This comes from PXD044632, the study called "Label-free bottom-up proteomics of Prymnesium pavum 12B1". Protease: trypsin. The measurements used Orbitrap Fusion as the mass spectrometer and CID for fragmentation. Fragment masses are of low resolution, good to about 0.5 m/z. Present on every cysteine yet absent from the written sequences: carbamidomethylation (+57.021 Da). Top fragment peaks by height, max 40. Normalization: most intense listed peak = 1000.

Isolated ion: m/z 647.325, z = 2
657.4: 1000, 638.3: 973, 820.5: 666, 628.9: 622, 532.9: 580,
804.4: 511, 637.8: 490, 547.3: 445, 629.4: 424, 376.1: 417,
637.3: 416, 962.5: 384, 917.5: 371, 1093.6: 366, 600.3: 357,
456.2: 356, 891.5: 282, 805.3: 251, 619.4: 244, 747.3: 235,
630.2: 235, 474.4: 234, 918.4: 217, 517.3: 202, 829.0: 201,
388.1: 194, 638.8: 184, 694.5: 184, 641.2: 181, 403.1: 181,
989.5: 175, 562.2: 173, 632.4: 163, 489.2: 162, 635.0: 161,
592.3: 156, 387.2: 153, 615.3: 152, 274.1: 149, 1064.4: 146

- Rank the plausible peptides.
  TVMAAYGPENLK
Match probability: 99%

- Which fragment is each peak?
  y6	657.4
parent-18^2	638.3
y7	820.5
y10^2	547.3
b6	637.3
y9	962.5
y10	1093.6
y5	600.3
b5-18	456.2
y8	891.5
b6-18	619.4
b5	474.4
b7	694.5
b4	403.1

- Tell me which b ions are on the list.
  b4, b5, b6 and b7.